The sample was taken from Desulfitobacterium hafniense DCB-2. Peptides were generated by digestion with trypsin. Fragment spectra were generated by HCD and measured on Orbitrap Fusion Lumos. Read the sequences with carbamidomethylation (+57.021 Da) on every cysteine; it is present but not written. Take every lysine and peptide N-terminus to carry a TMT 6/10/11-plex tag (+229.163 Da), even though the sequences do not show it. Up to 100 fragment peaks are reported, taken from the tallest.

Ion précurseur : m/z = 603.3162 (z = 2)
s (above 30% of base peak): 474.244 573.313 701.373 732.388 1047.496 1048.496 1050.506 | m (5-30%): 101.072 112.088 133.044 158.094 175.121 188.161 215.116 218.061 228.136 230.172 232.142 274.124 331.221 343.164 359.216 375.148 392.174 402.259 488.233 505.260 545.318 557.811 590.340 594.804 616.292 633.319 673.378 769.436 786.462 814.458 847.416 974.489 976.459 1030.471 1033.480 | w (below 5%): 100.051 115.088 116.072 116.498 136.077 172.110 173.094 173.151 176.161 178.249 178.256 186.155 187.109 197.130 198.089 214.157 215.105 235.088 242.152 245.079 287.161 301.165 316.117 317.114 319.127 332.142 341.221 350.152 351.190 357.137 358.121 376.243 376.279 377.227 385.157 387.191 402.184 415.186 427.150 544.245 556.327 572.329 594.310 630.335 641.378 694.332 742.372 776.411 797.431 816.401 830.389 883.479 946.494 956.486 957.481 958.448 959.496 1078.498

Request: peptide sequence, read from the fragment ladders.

The precursor ion (m/z 603.3162, charge 2+) has a neutral mass of 1204.618 Da.

The y ions, taken from the C-terminus, build up from water plus a proton (19.018):
y1 175.121: +156.103 = R
y2 232.142: +57.021 = G
y3 392.174: +160.032 = C(+57.02)
y4 505.260: +113.086 = L/I
y5 633.319: +128.059 = Q
y6 732.388: +99.069 = V
y7 847.416: +115.028 = D
How far from the last y ion to MH+? 358.21 = E with the terminal +229.16

With a proton (1.007) as the starting point, the b ladder from the N-terminus reads:
b1 359.216: +358.209 = E with the terminal +229.16
b2 474.244: +115.028 = D
b3 573.313: +99.069 = V
b4 701.373: +128.060 = Q
b5 814.458: +113.085 = L/I
b6 974.489: +160.031 = C(+57.02)
MH+ - H2O - last b ion: 213.13 = possibly G + R, or N + V

Peptide matched to the spectrum: EDVQICGR, computed mass 1204.607 Da. Caveat: nothing in these steps tells L from I.

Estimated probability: 99%
Annotated peaks: y1 at 175.121 | y2 at 232.142 | y3 at 392.174 | y4 at 505.260 | y5 at 633.319 | y6 at 732.388 | y7 at 847.416 | b1 at 359.216 | b2 at 474.244 | b3 at 573.313 | b4 at 701.373 | b5 at 814.458 | b6 at 974.489 | y1-17 at 158.094 | y2-17 at 215.116 | y3-17 at 375.148 | y4-17 at 488.233 | y5-17 at 616.292 | y7-17 at 830.389 | b5-17 at 797.431 | b6-18 at 956.486 | a1 at 331.221 | a3 at 545.318 | a4 at 673.378 | a5 at 786.462 | a6 at 946.494 | prec-18^2 at 594.310 | prec-17^2 at 594.804 | internal DV-28 at 187.109 | internal QI-28 at 214.157 | internal DV at 215.105 | internal CG at 218.061 | internal VQ at 228.136 | internal QI at 242.152 | internal IC at 274.124 | internal VQI at 341.221 | internal DVQ at 343.164 | internal QIC at 402.184 | imm Q at 101.072 | imm R-17 at 112.088 | imm C(cam) at 133.044 | whole tag at 230.172